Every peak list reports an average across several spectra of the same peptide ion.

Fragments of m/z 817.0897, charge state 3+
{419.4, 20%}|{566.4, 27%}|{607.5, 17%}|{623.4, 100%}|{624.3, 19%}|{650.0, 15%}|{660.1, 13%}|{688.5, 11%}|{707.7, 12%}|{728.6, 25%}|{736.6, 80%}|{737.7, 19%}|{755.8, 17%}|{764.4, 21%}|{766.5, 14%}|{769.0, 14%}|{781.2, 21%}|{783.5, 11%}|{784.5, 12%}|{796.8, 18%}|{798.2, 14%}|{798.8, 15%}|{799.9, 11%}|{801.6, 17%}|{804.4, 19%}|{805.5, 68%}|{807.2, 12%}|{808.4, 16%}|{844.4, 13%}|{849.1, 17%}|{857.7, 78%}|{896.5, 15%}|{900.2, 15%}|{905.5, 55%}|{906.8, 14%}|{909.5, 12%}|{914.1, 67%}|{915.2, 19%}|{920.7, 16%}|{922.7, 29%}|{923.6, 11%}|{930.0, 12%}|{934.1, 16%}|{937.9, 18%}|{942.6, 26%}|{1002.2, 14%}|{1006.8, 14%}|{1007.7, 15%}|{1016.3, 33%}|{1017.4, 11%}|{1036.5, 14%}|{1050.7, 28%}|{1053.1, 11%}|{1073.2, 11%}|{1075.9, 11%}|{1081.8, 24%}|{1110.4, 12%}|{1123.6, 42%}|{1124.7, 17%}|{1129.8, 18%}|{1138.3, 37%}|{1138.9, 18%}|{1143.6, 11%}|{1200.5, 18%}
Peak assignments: y3 +MLR 419.4; y4 +F 566.4; y5 +G 623.4; y6 +L 736.6; y7 +W 922.7; y8 +N 1036.5; y9 +S 1123.6; y13++ 769.0; y18++ 1075.9; b7 784.5; b11++ 607.5; b13++ +IS 707.7; b14++ +N 764.4; b15++ +W 857.7; b16++ +L 914.1; b17++ +G 942.6; b18++ +F 1016.3; b19++ +M 1081.8; b20++ +L 1138.3; b7-H2O 766.5; b8-NH3 896.5; y5 iso1 624.3; y6 iso1 737.7; y7 iso1 923.6; y9 iso1 1124.7
Ranked matches:
  LSVEQNLEKDGISNWLGFMLR (0.99)
Explained intensity: 52%

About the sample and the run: The biological material was derived from Rattus norvegicus. Fragment ions were generated by CID. Fragment masses are of low resolution, good to about 0.5 m/z.